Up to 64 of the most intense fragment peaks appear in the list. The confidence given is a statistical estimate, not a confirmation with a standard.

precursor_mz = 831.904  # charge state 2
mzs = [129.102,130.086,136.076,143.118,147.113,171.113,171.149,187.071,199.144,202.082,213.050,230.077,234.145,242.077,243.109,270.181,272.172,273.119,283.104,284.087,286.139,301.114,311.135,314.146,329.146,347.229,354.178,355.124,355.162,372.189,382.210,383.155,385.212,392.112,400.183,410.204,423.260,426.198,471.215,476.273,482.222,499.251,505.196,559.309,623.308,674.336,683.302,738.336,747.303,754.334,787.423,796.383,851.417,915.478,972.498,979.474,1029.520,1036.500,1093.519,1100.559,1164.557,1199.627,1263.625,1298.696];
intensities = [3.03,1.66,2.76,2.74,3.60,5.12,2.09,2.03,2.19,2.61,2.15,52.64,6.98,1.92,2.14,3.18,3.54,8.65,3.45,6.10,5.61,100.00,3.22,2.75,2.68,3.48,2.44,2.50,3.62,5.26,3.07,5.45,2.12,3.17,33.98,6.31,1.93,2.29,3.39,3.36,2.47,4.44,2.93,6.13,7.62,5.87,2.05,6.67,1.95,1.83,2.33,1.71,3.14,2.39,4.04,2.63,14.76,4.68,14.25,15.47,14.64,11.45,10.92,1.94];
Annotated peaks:
- 147.113: y1
- 234.145: y2
- 347.229: y3
- 476.273: y4
- 623.308: y5
- 738.336: y6
- 851.417: y7
- 979.474: y9
- 1036.500: y10
- 1093.519: y11
- 1164.557: y12
- 1263.625: y13
- 230.077: b2
- 301.114: b3
- 400.183: b4
- 499.251: b5
- 129.102: y1-18
- 130.086: y1-17
- 559.309: y5-64
- 674.336: y6-64
- 787.423: y7-64
- 915.478: y9-64
- 972.498: y10-64
- 1029.520: y11-64
- 1100.559: y12-64
- 1199.627: y13-64
- 1298.696: y14-64
- 213.050: b2-17
- 283.104: b3-18
- 284.087: b3-17
- 383.155: b4-17
- 482.222: b5-17
- 202.082: a2
- 273.119: a3
- 372.189: a4
- 143.118: int AV-28
- 171.113: int AV
- 171.149: int VV-28
- 187.071: int DA
- 199.144: int VV
- 243.109: int AGGG
- 270.181: int AVV
- 286.139: int DAV
- 392.112: int DM(ox)E
- 505.196: int IDM(ox)E
Peptide matches:
- NDAVVAGGGAIDM(ox)EISK (99%)
PTMs: oxidation on M13
Elemental formula: C68H115N19O27S
Calculated mass: 1661.7931 Da
Matched intensity: 89%
Stretches of unproven order: N1-D2, G9-A10

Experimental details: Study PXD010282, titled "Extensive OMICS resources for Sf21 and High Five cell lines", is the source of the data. The study's record names Spodoptera frugiperda and Trichoplusia ni. The sample: strain: Sf21; material: cells; extract: tryptic peptides, high pH reversed-phase prefractionated; method: MaxQuant Andromeda peak list, HCD FTMS. Protease used: trypsin. The software merged each recognised isotope cluster into one peak at charge 1.